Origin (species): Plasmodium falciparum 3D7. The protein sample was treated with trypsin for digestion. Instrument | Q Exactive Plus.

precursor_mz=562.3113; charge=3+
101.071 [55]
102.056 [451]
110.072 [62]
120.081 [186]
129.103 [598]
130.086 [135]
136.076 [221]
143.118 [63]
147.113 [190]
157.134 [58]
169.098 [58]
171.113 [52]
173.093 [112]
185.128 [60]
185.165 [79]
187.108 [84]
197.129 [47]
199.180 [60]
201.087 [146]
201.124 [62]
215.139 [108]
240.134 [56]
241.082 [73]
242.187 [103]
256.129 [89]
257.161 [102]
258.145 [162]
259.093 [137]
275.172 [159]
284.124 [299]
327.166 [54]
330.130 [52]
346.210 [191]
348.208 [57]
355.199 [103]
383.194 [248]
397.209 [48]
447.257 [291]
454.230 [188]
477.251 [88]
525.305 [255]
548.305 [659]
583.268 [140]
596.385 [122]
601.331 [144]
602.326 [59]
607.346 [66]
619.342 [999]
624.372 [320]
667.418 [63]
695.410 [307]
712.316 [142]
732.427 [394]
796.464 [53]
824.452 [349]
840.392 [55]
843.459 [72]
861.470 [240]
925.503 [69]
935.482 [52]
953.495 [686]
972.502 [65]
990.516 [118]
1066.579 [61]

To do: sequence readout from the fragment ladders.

The 3+ precursor ion, m/z 562.3113, has neutral mass 1683.912 Da.

y series from the C-terminal end, starting value H2O + H+ (19.018):
y1 147.113: +128.095 = K
y2 275.172: +128.059 = Q
y3 346.210: +71.038 = A
y4 447.257: +101.047 = T
y5 548.305: +101.048 = T
y6 619.342: +71.037 = A
y7 732.427: +113.085 = L/I
y8 861.470: +129.043 = E
y9 990.516: +129.046 = E
From the last y ion up to MH+: 694.40 = unidentified residues

From a start of one proton (1.007), the b ions read from the N-terminal end:
b2 242.187: +241.180 = a gap, perhaps K + L/I
b 525.305: +283.118 = a gap, perhaps P + W
b 624.372: +99.067 = V
b 695.410: +71.038 = A
b 824.452: +129.042 = E
b 953.495: +129.043 = E
b 1066.579: +113.084 = L/I

That gives [241.180][283.118]VAEELATTAQK; these steps do not settle the rest. L is written for L/I.

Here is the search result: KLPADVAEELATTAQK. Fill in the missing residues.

The gap of 241.180 is KL, calculated 241.179.
The gap of 283.118 is PAD, calculated 283.117.
Its calculated mass is 1683.904 Da, and the precursor gives 1683.912.

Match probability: 99%
Ions assigned:
619.342 → y6
953.495 → b9
548.305 → y5
129.103 → y1-H2O
102.056 → Imm-E
732.427 → y7
824.452 → b8
624.372 → b6
695.410 → b7
284.124 → internal PAD
447.257 → y4
525.305 → b5
383.194 → internal PADV
861.470 → y8
346.210 → y3
147.113 → y1
454.230 → internal PADVA
258.145 → y2-NH3
275.172 → y2
201.087 → internal AE
601.331 → y6-H2O
259.093 → internal EE
130.086 → y1-NH3
990.516 → y9
173.093 → internal AT
242.187 → b2
257.161 → y2-H2O
477.251 → b9++
241.082 → internal EE-H2O
843.459 → y8-H2O
925.503 → a9
607.346 → b6-NH3
972.502 → y9-H2O
667.418 → a7
143.118 → internal VA-CO
1066.579 → b10
185.128 → internal LA
169.098 → internal PA
157.134 → internal LA-CO
348.208 → b7++
101.071 → Imm-Q
330.130 → internal AEE
935.482 → b9-H2O
171.113 → internal VA
397.209 → internal LPAD
197.129 → b4-NH3++